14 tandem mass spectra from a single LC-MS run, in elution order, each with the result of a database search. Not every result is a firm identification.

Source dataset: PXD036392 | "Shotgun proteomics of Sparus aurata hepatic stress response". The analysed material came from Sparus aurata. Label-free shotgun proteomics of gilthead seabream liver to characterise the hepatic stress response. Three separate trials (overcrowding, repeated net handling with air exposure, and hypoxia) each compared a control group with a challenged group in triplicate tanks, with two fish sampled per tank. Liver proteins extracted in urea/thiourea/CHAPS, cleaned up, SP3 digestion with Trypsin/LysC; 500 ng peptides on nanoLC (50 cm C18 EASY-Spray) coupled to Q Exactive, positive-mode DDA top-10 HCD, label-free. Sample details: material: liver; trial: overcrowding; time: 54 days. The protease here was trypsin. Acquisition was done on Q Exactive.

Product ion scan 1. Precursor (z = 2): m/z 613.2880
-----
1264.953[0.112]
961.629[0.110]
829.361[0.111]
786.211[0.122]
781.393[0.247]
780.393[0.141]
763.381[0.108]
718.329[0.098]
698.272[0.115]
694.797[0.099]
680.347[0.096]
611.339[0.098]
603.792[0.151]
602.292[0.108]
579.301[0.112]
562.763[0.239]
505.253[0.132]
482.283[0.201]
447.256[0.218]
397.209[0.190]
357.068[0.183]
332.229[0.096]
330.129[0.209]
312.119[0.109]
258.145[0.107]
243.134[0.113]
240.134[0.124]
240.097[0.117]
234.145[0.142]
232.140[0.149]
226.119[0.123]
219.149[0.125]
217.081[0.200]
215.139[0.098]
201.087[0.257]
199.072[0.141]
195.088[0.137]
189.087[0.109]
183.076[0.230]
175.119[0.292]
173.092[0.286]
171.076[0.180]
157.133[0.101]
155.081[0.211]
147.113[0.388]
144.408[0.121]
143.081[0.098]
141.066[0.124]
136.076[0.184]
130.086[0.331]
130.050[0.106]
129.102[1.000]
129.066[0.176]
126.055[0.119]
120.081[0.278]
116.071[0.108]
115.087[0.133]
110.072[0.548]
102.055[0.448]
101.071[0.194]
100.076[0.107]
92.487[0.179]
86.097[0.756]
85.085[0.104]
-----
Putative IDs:
1. TDSSSHTLYSK	99%
Modifications: none; Protein's organism: Sparus aurata
Ion assignments:
-----
1264.953[0.112] [none]
961.629[0.110] [none]
829.361[0.111] [b8]
786.211[0.122] [none]
781.393[0.247] [none]
780.393[0.141] [none]
763.381[0.108] [none]
718.329[0.098] [none]
698.272[0.115] [b7-18]
694.797[0.099] [none]
680.347[0.096] [none]
611.339[0.098] [y5]
603.792[0.151] [none]
602.292[0.108] [none]
579.301[0.112] [none]
562.763[0.239] [y10^2+]
505.253[0.132] [y9^2+]
482.283[0.201] [none]
447.256[0.218] [none]
397.209[0.190] [y3]
357.068[0.183] [none]
332.229[0.096] [none]
330.129[0.209] [none]
312.119[0.109] [none]
258.145[0.107] [none]
243.134[0.113] [none]
240.134[0.124] [none]
240.097[0.117] [none]
234.145[0.142] [y2]
232.140[0.149] [none]
226.119[0.123] [none]
219.149[0.125] [none]
217.081[0.200] [b2]
215.139[0.098] [none]
201.087[0.257] [none]
199.072[0.141] [b2-18]
195.088[0.137] [none]
189.087[0.109] [a2]
183.076[0.230] [none]
175.119[0.292] [none]
173.092[0.286] [none]
171.076[0.180] [none]
157.133[0.101] [none]
155.081[0.211] [none]
147.113[0.388] [y1]
144.408[0.121] [none]
143.081[0.098] [none]
141.066[0.124] [none]
136.076[0.184] [Imm-Y]
130.086[0.331] [y1-17]
130.050[0.106] [none]
129.102[1.000] [y1-18]
129.066[0.176] [none]
126.055[0.119] [none]
120.081[0.278] [none]
116.071[0.108] [none]
115.087[0.133] [none]
110.072[0.548] [Imm-H]
102.055[0.448] [none]
101.071[0.194] [none]
100.076[0.107] [none]
92.487[0.179] [none]
86.097[0.756] [Imm-L/I]
85.085[0.104] [none]
-----

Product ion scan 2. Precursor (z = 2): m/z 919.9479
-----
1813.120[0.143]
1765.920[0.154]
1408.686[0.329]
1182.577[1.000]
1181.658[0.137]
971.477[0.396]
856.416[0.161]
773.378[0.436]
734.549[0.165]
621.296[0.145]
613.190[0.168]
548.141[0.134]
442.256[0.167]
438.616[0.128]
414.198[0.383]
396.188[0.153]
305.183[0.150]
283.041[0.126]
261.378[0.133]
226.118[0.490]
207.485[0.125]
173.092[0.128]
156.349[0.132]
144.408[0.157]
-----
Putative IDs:
1. ATATSPQPNPTPQQN(deam)GTK	90%
Modifications: deamidation on N15
Ion assignments:
-----
1813.120[0.143] [none]
1765.920[0.154] [none]
1408.686[0.329] [none]
1182.577[1.000] [y11]
1181.658[0.137] [none]
971.477[0.396] [y9]
856.416[0.161] [y8-18]
773.378[0.436] [y7]
734.549[0.165] [none]
621.296[0.145] [none]
613.190[0.168] [none]
548.141[0.134] [none]
442.256[0.167] [none]
438.616[0.128] [none]
414.198[0.383] [b5-18]
396.188[0.153] [none]
305.183[0.150] [y3]
283.041[0.126] [none]
261.378[0.133] [none]
226.118[0.490] [b3-18]
207.485[0.125] [none]
173.092[0.128] [b2]
156.349[0.132] [none]
144.408[0.157] [none]
-----

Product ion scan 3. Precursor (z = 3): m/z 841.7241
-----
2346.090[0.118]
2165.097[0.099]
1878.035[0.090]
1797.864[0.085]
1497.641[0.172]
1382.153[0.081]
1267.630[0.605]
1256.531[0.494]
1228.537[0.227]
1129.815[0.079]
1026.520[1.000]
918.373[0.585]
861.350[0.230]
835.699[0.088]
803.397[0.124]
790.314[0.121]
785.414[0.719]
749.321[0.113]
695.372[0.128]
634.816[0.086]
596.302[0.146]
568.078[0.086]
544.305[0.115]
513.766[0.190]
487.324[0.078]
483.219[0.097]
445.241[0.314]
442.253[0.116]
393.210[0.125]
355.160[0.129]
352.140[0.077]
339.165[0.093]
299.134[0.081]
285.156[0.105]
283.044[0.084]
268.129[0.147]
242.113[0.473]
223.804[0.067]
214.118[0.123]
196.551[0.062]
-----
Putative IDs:
1. GDRGESGMAGPP(ox)GAP(ox)GAP(ox)GAP(ox)GAVGPSGK	35%
Ion assignments:
-----
2346.090[0.118] [none]
2165.097[0.099] [none]
1878.035[0.090] [none]
1797.864[0.085] [none]
1497.641[0.172] [b17]
1382.153[0.081] [none]
1267.630[0.605] [y15]
1256.531[0.494] [b14]
1228.537[0.227] [a14]
1129.815[0.079] [none]
1026.520[1.000] [y12]
918.373[0.585] [b10]
861.350[0.230] [b9]
835.699[0.088] [none]
803.397[0.124] [y19^2+]
790.314[0.121] [b8]
785.414[0.719] [y9]
749.321[0.113] [b17^2+]
695.372[0.128] [none]
634.816[0.086] [none]
596.302[0.146] [none]
568.078[0.086] [none]
544.305[0.115] [y6]
513.766[0.190] [y12^2+]
487.324[0.078] [none]
483.219[0.097] [int(P(ox)GAP(ox)GA)]
445.241[0.314] [y5]
442.253[0.116] [none]
393.210[0.125] [y9^2+]
355.160[0.129] [int(P(ox)GAP(ox))]
352.140[0.077] [none]
339.165[0.093] [int(AGPP(ox))]
299.134[0.081] [int(GAP(ox)G)]
285.156[0.105] [int(GAVG)]
283.044[0.084] [none]
268.129[0.147] [int(GPP(ox))]
242.113[0.473] [int(P(ox)GA)]
223.804[0.067] [none]
214.118[0.123] [y5-18^2+]
196.551[0.062] [none]
-----

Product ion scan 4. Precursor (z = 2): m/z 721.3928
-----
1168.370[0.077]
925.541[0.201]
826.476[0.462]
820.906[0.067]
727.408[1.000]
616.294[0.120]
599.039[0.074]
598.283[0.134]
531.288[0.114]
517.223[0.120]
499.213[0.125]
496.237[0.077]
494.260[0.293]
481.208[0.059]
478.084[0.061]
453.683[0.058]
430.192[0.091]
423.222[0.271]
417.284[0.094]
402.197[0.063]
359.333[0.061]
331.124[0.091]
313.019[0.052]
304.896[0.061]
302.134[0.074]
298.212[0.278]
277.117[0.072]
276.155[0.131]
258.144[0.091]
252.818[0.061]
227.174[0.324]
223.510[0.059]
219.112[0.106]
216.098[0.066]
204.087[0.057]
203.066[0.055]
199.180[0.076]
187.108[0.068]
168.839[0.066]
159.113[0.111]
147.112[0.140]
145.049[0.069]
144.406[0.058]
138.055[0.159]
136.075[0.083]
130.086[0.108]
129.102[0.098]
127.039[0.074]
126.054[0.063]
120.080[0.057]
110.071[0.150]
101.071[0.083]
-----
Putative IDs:
1. SVDSQVVPVSPATR	85%
Modifications: none; Protein's organism: Sparus aurata
Ion assignments:
-----
1168.370[0.077] [none]
925.541[0.201] [y9]
826.476[0.462] [y8]
820.906[0.067] [none]
727.408[1.000] [y7]
616.294[0.120] [b6]
599.039[0.074] [none]
598.283[0.134] [b6-18]
531.288[0.114] [y5]
517.223[0.120] [b5]
499.213[0.125] [b5-18]
496.237[0.077] [none]
494.260[0.293] [none]
481.208[0.059] [none]
478.084[0.061] [none]
453.683[0.058] [none]
430.192[0.091] [int(VDSQ)]
423.222[0.271] [none]
417.284[0.094] [none]
402.197[0.063] [none]
359.333[0.061] [none]
331.124[0.091] [int(DSQ)]
313.019[0.052] [none]
304.896[0.061] [none]
302.134[0.074] [b3]
298.212[0.278] [none]
277.117[0.072] [none]
276.155[0.131] [none]
258.144[0.091] [none]
252.818[0.061] [none]
227.174[0.324] [none]
223.510[0.059] [none]
219.112[0.106] [none]
216.098[0.066] [none]
204.087[0.057] [none]
203.066[0.055] [none]
199.180[0.076] [none]
187.108[0.068] [b2]
168.839[0.066] [none]
159.113[0.111] [a2]
147.112[0.140] [none]
145.049[0.069] [none]
144.406[0.058] [none]
138.055[0.159] [none]
136.075[0.083] [none]
130.086[0.108] [none]
129.102[0.098] [none]
127.039[0.074] [none]
126.054[0.063] [none]
120.080[0.057] [none]
110.071[0.150] [none]
101.071[0.083] [Imm-Q]
-----

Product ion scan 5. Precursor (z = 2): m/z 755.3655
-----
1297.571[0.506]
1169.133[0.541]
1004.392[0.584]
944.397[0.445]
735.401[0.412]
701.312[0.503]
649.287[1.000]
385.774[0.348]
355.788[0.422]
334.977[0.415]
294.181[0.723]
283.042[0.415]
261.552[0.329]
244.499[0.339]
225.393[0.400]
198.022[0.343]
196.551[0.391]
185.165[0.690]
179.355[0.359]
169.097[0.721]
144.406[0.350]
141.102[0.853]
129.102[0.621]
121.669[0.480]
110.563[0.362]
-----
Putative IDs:
1. IVPAGQGADYEDFK	90%
Modifications: none; Protein's organism: Sparus aurata
Ion assignments:
-----
1297.571[0.506] [y12]
1169.133[0.541] [none]
1004.392[0.584] [none]
944.397[0.445] [y8]
735.401[0.412] [none]
701.312[0.503] [y5]
649.287[1.000] [y12^2+]
385.774[0.348] [none]
355.788[0.422] [none]
334.977[0.415] [none]
294.181[0.723] [y2]
283.042[0.415] [none]
261.552[0.329] [none]
244.499[0.339] [none]
225.393[0.400] [none]
198.022[0.343] [none]
196.551[0.391] [none]
185.165[0.690] [a2]
179.355[0.359] [none]
169.097[0.721] [none]
144.406[0.350] [none]
141.102[0.853] [none]
129.102[0.621] [y1-18]
121.669[0.480] [none]
110.563[0.362] [none]
-----

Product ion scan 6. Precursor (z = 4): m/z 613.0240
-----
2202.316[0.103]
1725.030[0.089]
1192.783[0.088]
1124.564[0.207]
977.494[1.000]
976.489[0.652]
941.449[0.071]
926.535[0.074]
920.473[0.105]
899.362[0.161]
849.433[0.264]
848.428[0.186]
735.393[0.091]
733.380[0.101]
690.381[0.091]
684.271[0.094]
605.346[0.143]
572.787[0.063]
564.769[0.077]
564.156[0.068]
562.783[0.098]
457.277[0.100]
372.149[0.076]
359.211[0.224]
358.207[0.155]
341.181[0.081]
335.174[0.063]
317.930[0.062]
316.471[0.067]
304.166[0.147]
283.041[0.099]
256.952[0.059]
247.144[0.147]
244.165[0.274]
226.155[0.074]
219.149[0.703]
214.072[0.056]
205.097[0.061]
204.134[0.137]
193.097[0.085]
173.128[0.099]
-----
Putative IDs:
1. SSWHDASAGYNETDTHLEIMGK	90%
Modifications: none; Protein's organism: Sparus aurata
Ion assignments:
-----
2202.316[0.103] [none]
1725.030[0.089] [none]
1192.783[0.088] [none]
1124.564[0.207] [none]
977.494[1.000] [none]
976.489[0.652] [none]
941.449[0.071] [none]
926.535[0.074] [none]
920.473[0.105] [none]
899.362[0.161] [b9]
849.433[0.264] [none]
848.428[0.186] [none]
735.393[0.091] [none]
733.380[0.101] [none]
690.381[0.091] [y6]
684.271[0.094] [b6]
605.346[0.143] [none]
572.787[0.063] [y10^2+]
564.769[0.077] [none]
564.156[0.068] [none]
562.783[0.098] [none]
457.277[0.100] [none]
372.149[0.076] [none]
359.211[0.224] [none]
358.207[0.155] [none]
341.181[0.081] [none]
335.174[0.063] [y3]
317.930[0.062] [none]
316.471[0.067] [none]
304.166[0.147] [none]
283.041[0.099] [none]
256.952[0.059] [none]
247.144[0.147] [none]
244.165[0.274] [none]
226.155[0.074] [none]
219.149[0.703] [none]
214.072[0.056] [none]
205.097[0.061] [none]
204.134[0.137] [y2]
193.097[0.085] [none]
173.128[0.099] [none]
-----

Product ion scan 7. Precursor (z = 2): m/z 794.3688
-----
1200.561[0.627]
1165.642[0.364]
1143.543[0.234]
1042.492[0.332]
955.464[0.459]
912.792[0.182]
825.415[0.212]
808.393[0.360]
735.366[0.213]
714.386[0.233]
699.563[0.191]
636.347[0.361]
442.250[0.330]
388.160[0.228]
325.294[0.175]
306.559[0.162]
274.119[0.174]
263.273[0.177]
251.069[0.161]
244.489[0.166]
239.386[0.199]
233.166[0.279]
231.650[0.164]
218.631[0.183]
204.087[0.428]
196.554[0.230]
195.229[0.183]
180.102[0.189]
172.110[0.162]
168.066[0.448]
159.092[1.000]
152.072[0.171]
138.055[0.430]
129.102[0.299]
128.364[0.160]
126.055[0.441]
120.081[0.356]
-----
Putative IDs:
1. NSWGTSFGDQGYIR	90%
Modifications: none; Protein's organism: Sparus aurata
Ion assignments:
-----
1200.561[0.627] [y11]
1165.642[0.364] [none]
1143.543[0.234] [y10]
1042.492[0.332] [y9]
955.464[0.459] [y8]
912.792[0.182] [none]
825.415[0.212] [none]
808.393[0.360] [y7]
735.366[0.213] [none]
714.386[0.233] [none]
699.563[0.191] [none]
636.347[0.361] [y5]
442.250[0.330] [none]
388.160[0.228] [b3]
325.294[0.175] [none]
306.559[0.162] [none]
274.119[0.174] [none]
263.273[0.177] [none]
251.069[0.161] [none]
244.489[0.166] [none]
239.386[0.199] [none]
233.166[0.279] [none]
231.650[0.164] [none]
218.631[0.183] [none]
204.087[0.428] [none]
196.554[0.230] [none]
195.229[0.183] [none]
180.102[0.189] [none]
172.110[0.162] [none]
168.066[0.448] [none]
159.092[1.000] [Imm-W]
152.072[0.171] [none]
138.055[0.430] [none]
129.102[0.299] [none]
128.364[0.160] [none]
126.055[0.441] [none]
120.081[0.356] [Imm-F]
-----

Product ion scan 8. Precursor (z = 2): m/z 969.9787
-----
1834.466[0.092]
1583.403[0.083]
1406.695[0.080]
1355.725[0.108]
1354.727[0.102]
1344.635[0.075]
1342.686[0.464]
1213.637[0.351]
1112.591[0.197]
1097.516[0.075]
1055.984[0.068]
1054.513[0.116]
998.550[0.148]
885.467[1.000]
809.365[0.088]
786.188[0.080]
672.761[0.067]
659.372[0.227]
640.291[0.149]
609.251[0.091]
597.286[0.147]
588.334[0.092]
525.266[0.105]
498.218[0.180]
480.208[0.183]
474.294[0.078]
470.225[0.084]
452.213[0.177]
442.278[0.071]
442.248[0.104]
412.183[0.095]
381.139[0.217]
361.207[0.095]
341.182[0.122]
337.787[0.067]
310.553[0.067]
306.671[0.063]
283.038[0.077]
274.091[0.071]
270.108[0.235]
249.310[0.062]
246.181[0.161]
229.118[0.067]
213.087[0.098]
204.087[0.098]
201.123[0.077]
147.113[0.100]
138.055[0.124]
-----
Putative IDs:
1. VEGPDVETNLPEANIDVK	90%
Modifications: none; Protein's organism: Sparus aurata
Ion assignments:
-----
1834.466[0.092] [none]
1583.403[0.083] [none]
1406.695[0.080] [none]
1355.725[0.108] [none]
1354.727[0.102] [none]
1344.635[0.075] [none]
1342.686[0.464] [y12]
1213.637[0.351] [y11]
1112.591[0.197] [y10]
1097.516[0.075] [none]
1055.984[0.068] [none]
1054.513[0.116] [b10]
998.550[0.148] [y9]
885.467[1.000] [y8]
809.365[0.088] [b8-18]
786.188[0.080] [none]
672.761[0.067] [none]
659.372[0.227] [y6]
640.291[0.149] [int(PEANID)]
609.251[0.091] [none]
597.286[0.147] [b6]
588.334[0.092] [y5]
525.266[0.105] [int(PEANI)]
498.218[0.180] [b5]
480.208[0.183] [b5-18]
474.294[0.078] [y4]
470.225[0.084] [a5]
452.213[0.177] [none]
442.278[0.071] [none]
442.248[0.104] [none]
412.183[0.095] [int(PEAN)]
381.139[0.217] [none]
361.207[0.095] [y3]
341.182[0.122] [none]
337.787[0.067] [none]
310.553[0.067] [none]
306.671[0.063] [none]
283.038[0.077] [none]
274.091[0.071] [none]
270.108[0.235] [int(GPD)]
249.310[0.062] [none]
246.181[0.161] [y2]
229.118[0.067] [b2]
213.087[0.098] [int(PD)]
204.087[0.098] [none]
201.123[0.077] [a2]
147.113[0.100] [y1]
138.055[0.124] [none]
-----

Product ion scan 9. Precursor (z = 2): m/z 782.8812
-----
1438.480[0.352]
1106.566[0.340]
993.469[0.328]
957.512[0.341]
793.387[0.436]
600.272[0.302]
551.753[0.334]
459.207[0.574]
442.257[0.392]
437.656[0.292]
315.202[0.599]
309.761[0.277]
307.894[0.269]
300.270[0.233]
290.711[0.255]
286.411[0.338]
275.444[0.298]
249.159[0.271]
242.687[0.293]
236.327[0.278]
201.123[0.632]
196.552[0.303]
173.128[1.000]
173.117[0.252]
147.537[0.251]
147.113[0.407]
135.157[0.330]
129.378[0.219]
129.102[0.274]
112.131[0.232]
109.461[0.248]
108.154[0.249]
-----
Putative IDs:
1. TVEEIEAFMAEPAK	90%
Modifications: none; Protein's organism: Sparus aurata
Ion assignments:
-----
1438.480[0.352] [none]
1106.566[0.340] [none]
993.469[0.328] [y9]
957.512[0.341] [none]
793.387[0.436] [y7]
600.272[0.302] [none]
551.753[0.334] [none]
459.207[0.574] [b4]
442.257[0.392] [none]
437.656[0.292] [none]
315.202[0.599] [y3]
309.761[0.277] [none]
307.894[0.269] [none]
300.270[0.233] [none]
290.711[0.255] [none]
286.411[0.338] [none]
275.444[0.298] [none]
249.159[0.271] [none]
242.687[0.293] [none]
236.327[0.278] [none]
201.123[0.632] [b2]
196.552[0.303] [none]
173.128[1.000] [a2]
173.117[0.252] [none]
147.537[0.251] [none]
147.113[0.407] [y1]
135.157[0.330] [none]
129.378[0.219] [none]
129.102[0.274] [y1-18]
112.131[0.232] [none]
109.461[0.248] [none]
108.154[0.249] [none]
-----

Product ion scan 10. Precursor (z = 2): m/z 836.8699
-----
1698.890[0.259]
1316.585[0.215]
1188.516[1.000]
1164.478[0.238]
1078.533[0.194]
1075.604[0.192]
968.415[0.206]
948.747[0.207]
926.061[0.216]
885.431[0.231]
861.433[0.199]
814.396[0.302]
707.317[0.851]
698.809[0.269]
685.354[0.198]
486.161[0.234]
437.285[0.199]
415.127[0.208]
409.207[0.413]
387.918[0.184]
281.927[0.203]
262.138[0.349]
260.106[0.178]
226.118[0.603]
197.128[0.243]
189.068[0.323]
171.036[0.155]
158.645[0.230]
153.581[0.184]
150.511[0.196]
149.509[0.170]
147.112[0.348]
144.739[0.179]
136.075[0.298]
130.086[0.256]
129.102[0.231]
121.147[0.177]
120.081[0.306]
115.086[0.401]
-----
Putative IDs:
1. MGAPQN(deam)GMAEYLFDK	95%
Modifications: deamidation on N6; Protein's organism: Sparus aurata
Ion assignments:
-----
1698.890[0.259] [none]
1316.585[0.215] [y11]
1188.516[1.000] [y10]
1164.478[0.238] [none]
1078.533[0.194] [none]
1075.604[0.192] [none]
968.415[0.206] [none]
948.747[0.207] [none]
926.061[0.216] [none]
885.431[0.231] [y7]
861.433[0.199] [none]
814.396[0.302] [y6]
707.317[0.851] [y12^2+]
698.809[0.269] [y12-17^2+]
685.354[0.198] [y5]
486.161[0.234] [none]
437.285[0.199] [none]
415.127[0.208] [none]
409.207[0.413] [y3]
387.918[0.184] [none]
281.927[0.203] [none]
262.138[0.349] [y2]
260.106[0.178] [b3]
226.118[0.603] [int(PQ)]
197.128[0.243] [none]
189.068[0.323] [b2]
171.036[0.155] [none]
158.645[0.230] [none]
153.581[0.184] [none]
150.511[0.196] [none]
149.509[0.170] [none]
147.112[0.348] [y1]
144.739[0.179] [none]
136.075[0.298] [Imm-Y]
130.086[0.256] [y1-17]
129.102[0.231] [y1-18]
121.147[0.177] [none]
120.081[0.306] [Imm-F]
115.086[0.401] [none]
-----

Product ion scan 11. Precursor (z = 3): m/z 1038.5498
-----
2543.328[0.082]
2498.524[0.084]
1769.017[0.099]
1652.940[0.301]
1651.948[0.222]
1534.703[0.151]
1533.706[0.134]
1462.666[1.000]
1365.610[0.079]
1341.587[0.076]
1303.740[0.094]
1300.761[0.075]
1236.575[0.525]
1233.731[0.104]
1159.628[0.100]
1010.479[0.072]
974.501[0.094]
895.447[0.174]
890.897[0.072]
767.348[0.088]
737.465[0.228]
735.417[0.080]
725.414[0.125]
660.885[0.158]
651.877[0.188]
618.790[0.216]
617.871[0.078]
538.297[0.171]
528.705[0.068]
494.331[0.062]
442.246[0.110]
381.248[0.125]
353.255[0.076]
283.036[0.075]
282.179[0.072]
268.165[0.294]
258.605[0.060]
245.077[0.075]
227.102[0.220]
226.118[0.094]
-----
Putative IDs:
1. PAVLISRPQTGLSFLAPEPEDLEDLYSR	90%
Modifications: none; Protein's organism: Sparus aurata
Ion assignments:
-----
2543.328[0.082] [none]
2498.524[0.084] [none]
1769.017[0.099] [none]
1652.940[0.301] [b16 13C]
1651.948[0.222] [b16]
1534.703[0.151] [y13 13C]
1533.706[0.134] [y13]
1462.666[1.000] [y12]
1365.610[0.079] [y11]
1341.587[0.076] [none]
1303.740[0.094] [b13-17]
1300.761[0.075] [none]
1236.575[0.525] [y10]
1233.731[0.104] [b12]
1159.628[0.100] [none]
1010.479[0.072] [y8]
974.501[0.094] [none]
895.447[0.174] [y7]
890.897[0.072] [none]
767.348[0.088] [y13^2+]
737.465[0.228] [b7]
735.417[0.080] [none]
725.414[0.125] [b14-18^2+]
660.885[0.158] [b13^2+]
651.877[0.188] [b13-18^2+]
618.790[0.216] [y10^2+]
617.871[0.078] [none]
538.297[0.171] [y4]
528.705[0.068] [none]
494.331[0.062] [b5]
442.246[0.110] [none]
381.248[0.125] [b4]
353.255[0.076] [a4]
283.036[0.075] [none]
282.179[0.072] [int(LAP)]
268.165[0.294] [b3]
258.605[0.060] [none]
245.077[0.075] [int(ED)]
227.102[0.220] [int(PE)]
226.118[0.094] [int(PQ)]
-----

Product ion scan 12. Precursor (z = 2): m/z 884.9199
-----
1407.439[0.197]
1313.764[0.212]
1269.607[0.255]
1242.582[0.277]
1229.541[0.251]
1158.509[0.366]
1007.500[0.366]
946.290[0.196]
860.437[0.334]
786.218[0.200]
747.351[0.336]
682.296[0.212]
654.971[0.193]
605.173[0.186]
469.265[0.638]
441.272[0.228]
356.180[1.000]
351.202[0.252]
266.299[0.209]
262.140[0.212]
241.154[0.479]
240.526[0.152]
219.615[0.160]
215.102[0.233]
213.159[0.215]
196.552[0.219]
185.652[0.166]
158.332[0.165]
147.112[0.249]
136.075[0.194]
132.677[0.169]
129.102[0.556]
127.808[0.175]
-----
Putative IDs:
1. (fo)-LVDLAAGQQYSEDFGK	85%
Modifications: formylation on the N-terminus; Protein's organism: Sparus aurata
Ion assignments:
-----
1407.439[0.197] [none]
1313.764[0.212] [none]
1269.607[0.255] [none]
1242.582[0.277] [none]
1229.541[0.251] [y11]
1158.509[0.366] [y10]
1007.500[0.366] [none]
946.290[0.196] [none]
860.437[0.334] [none]
786.218[0.200] [none]
747.351[0.336] [none]
682.296[0.212] [y6]
654.971[0.193] [none]
605.173[0.186] [none]
469.265[0.638] [b4]
441.272[0.228] [a4]
356.180[1.000] [b3]
351.202[0.252] [y3]
266.299[0.209] [none]
262.140[0.212] [none]
241.154[0.479] [b2]
240.526[0.152] [none]
219.615[0.160] [none]
215.102[0.233] [int(VD)]
213.159[0.215] [a2]
196.552[0.219] [none]
185.652[0.166] [none]
158.332[0.165] [none]
147.112[0.249] [y1]
136.075[0.194] [Imm-Y]
132.677[0.169] [none]
129.102[0.556] [y1-18]
127.808[0.175] [none]
-----

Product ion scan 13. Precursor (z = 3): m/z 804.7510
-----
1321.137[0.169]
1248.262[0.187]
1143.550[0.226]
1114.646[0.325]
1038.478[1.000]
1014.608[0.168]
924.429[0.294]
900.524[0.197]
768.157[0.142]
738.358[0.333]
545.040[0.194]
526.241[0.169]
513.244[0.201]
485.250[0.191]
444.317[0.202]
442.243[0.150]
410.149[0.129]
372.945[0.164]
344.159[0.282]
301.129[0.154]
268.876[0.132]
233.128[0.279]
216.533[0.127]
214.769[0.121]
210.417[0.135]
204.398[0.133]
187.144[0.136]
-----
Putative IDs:
1. (fo)-VFTHPQWNPYTINNDIALIK	35%
Ion assignments:
-----
1321.137[0.169] [none]
1248.262[0.187] [none]
1143.550[0.226] [none]
1114.646[0.325] [y10]
1038.478[1.000] [b8]
1014.608[0.168] [none]
924.429[0.294] [b7]
900.524[0.197] [none]
768.157[0.142] [none]
738.358[0.333] [b6]
545.040[0.194] [none]
526.241[0.169] [int(PQWN)]
513.244[0.201] [b4]
485.250[0.191] [a4]
444.317[0.202] [y4]
442.243[0.150] [y8-17^2+]
410.149[0.129] [none]
372.945[0.164] [none]
344.159[0.282] [none]
301.129[0.154] [int(WN)]
268.876[0.132] [none]
233.128[0.279] [none]
216.533[0.127] [none]
214.769[0.121] [none]
210.417[0.135] [none]
204.398[0.133] [none]
187.144[0.136] [y3^2+]
-----

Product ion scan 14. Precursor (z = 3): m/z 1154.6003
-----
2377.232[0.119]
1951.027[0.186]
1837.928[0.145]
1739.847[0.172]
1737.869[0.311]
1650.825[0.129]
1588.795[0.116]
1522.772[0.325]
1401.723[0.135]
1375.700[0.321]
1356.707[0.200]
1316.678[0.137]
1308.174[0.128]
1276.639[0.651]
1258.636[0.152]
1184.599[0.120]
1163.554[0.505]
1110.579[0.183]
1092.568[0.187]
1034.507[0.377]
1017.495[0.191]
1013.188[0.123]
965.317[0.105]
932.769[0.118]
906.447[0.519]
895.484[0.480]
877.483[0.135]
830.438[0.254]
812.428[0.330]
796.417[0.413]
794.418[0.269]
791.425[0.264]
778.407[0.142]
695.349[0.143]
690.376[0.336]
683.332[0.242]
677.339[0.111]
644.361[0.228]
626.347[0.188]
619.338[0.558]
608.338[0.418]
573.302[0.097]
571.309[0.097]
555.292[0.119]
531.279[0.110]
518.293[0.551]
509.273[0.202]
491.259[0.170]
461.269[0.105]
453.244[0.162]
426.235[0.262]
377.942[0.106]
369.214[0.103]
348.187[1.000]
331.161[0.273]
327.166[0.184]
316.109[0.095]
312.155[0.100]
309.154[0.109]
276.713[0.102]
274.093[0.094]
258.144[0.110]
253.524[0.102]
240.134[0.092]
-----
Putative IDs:
1. GVTSVSLWPGAVQTELVSQFVLEQDTATGINSK	75%
Ion assignments:
-----
2377.232[0.119] [none]
1951.027[0.186] [none]
1837.928[0.145] [none]
1739.847[0.172] [none]
1737.869[0.311] [y16]
1650.825[0.129] [y15]
1588.795[0.116] [none]
1522.772[0.325] [y14]
1401.723[0.135] [none]
1375.700[0.321] [y13]
1356.707[0.200] [none]
1316.678[0.137] [y25^2+]
1308.174[0.128] [y25-17^2+]
1276.639[0.651] [y12]
1258.636[0.152] [y12-18]
1184.599[0.120] [none]
1163.554[0.505] [y11]
1110.579[0.183] [none]
1092.568[0.187] [none]
1034.507[0.377] [y10]
1017.495[0.191] [y10-17]
1013.188[0.123] [none]
965.317[0.105] [none]
932.769[0.118] [none]
906.447[0.519] [y9]
895.484[0.480] [none]
877.483[0.135] [none]
830.438[0.254] [b8]
812.428[0.330] [b8-18]
796.417[0.413] [none]
794.418[0.269] [none]
791.425[0.264] [y8]
778.407[0.142] [none]
695.349[0.143] [none]
690.376[0.336] [y7]
683.332[0.242] [none]
677.339[0.111] [none]
644.361[0.228] [b7]
626.347[0.188] [b7-18]
619.338[0.558] [y6]
608.338[0.418] [none]
573.302[0.097] [none]
571.309[0.097] [none]
555.292[0.119] [none]
531.279[0.110] [b6]
518.293[0.551] [y5]
509.273[0.202] [none]
491.259[0.170] [none]
461.269[0.105] [y4]
453.244[0.162] [int(PGAVQ)]
426.235[0.262] [b5-18]
377.942[0.106] [none]
369.214[0.103] [none]
348.187[1.000] [y3]
331.161[0.273] [y3-17]
327.166[0.184] [b4-18]
316.109[0.095] [none]
312.155[0.100] [none]
309.154[0.109] [none]
276.713[0.102] [none]
274.093[0.094] [none]
258.144[0.110] [b3]
253.524[0.102] [none]
240.134[0.092] [b3-18]
-----